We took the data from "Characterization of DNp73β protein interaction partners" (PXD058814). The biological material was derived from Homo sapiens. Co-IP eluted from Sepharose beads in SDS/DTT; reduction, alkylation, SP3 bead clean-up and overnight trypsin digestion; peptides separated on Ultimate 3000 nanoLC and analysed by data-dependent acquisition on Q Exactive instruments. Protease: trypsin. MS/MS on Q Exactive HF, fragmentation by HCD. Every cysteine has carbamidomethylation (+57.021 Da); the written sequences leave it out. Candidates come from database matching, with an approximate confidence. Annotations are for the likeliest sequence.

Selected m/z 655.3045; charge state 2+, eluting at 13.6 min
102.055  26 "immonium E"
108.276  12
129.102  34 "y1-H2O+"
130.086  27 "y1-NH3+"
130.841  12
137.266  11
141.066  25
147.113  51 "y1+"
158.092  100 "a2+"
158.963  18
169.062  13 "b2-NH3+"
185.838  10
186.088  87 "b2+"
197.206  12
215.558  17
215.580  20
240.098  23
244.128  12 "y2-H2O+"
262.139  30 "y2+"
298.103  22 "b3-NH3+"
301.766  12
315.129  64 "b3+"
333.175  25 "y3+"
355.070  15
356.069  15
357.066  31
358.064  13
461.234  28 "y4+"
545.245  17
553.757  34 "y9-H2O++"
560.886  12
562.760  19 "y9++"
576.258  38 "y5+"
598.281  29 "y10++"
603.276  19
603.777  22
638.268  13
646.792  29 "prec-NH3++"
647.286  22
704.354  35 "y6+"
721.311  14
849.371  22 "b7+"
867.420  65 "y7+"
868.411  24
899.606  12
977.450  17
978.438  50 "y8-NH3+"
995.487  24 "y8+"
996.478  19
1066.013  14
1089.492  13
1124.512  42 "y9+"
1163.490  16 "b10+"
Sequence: NAEQYKDQADK
Confidence: near certain
PTMs: none; Chemical formula: C54H84N16O22; Matched intensity: 67%; Backbone bonds with an ion: 10 of 10; From protein: Myosin-9 (MYH9, P35579); Protein positions: 1857-1867; Species: Homo sapiens; Neutral mass: 1308.594 Da